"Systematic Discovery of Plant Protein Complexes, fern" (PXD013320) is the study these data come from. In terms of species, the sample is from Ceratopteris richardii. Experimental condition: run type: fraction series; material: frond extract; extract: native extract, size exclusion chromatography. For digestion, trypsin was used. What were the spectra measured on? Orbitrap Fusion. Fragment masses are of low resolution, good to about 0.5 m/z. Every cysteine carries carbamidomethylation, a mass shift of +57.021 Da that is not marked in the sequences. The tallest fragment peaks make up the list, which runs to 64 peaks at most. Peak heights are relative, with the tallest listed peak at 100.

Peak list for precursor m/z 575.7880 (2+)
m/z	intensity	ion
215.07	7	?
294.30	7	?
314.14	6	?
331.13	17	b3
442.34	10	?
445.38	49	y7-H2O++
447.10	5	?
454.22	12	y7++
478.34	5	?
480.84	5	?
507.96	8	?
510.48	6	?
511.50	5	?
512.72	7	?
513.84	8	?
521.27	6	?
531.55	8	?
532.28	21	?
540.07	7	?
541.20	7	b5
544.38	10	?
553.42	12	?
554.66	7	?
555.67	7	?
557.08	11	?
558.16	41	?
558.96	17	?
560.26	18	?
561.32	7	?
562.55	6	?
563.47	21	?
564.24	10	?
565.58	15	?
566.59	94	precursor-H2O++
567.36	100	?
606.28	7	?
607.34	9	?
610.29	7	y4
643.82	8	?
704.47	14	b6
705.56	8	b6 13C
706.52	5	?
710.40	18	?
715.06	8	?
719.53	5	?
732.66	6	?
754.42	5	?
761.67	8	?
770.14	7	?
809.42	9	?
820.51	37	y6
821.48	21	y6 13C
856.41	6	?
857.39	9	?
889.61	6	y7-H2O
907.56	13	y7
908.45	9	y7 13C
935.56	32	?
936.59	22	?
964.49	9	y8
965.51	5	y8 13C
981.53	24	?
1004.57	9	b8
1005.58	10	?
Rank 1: WGSPLYNWK
Confidence in the match: 0.99
Other candidates: n/a
Mods: none | Formula: C57H75N13O13 | Error: +0.6 ppm | Explained intensity: 35% | Observed mass: 1149.561 Da | Order not fixed by the main ion series: P4-L5, N7-W8